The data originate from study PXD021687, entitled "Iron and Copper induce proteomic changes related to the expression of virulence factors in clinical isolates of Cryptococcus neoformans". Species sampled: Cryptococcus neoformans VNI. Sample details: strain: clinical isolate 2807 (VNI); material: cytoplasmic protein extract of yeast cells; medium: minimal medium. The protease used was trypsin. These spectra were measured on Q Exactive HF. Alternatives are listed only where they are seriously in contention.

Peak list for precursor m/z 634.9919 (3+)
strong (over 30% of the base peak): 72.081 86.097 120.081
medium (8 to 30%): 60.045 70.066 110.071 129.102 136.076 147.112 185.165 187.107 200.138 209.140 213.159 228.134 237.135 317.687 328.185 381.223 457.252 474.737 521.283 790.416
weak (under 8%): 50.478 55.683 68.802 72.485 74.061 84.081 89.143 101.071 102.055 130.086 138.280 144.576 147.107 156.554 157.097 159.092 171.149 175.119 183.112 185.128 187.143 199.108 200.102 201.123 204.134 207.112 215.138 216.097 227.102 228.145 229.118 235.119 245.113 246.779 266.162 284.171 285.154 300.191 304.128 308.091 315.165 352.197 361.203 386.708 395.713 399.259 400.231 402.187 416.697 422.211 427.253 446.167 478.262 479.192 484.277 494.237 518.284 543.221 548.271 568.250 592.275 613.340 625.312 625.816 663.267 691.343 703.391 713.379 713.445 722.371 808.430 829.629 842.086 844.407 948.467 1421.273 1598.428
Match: HVGQVISSFPEGFHPHK
Reliability: 0.99
Mods: none | Formula: C88H127N25O23 | Calculated mass: 1901.9537 Da | Error: +0.1 ppm | Explained intensity: 71% | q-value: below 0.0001 | Source protein: 2-oxoglutarate dehydrogenase, mitochondrial (CNAG_03674, J9VKN8) | Protein positions: 615-631 | Protein's organism: Cryptococcus neoformans
Labelled peaks: 60.045 -> S immonium, 70.066 -> P immonium, 72.081 -> V immonium, 74.061 -> y1 2+, 84.081 -> K-NH3 immonium, 86.097 -> L/I immonium, 101.071 -> Q immonium, 102.055 -> E immonium, 110.071 -> H immonium, 120.081 -> F immonium, 129.102 -> y1-H2O, 130.086 -> y1-NH3, 147.112 -> y1, 157.097 -> internal VG, 183.112 -> internal IS-H2O, 185.165 -> internal VI-CO, 199.108 -> internal PE-CO, 200.138 -> internal QV-CO, 201.123 -> internal IS, 209.140 -> a2, 213.159 -> internal VI, 227.102 -> internal PE, 228.134 -> internal QV, 235.119 -> internal HP, 237.135 -> b2, 266.162 -> a3, 284.171 -> y2, 285.154 -> internal VGQ, 300.191 -> internal VIS, 317.687 -> b6 2+, 352.197 -> b7-H2O 2+, 361.203 -> b7 2+, 381.223 -> y3, 395.713 -> b8-H2O 2+, 422.211 -> b4, 474.737 -> y8 2+, 518.284 -> y4, 521.283 -> b5, 548.271 -> y9 2+, 568.250 -> internal PEGFH, 703.391 -> b7-H2O, 722.371 -> y6, 790.416 -> b8-H2O, 808.430 -> b8, 948.467 -> y8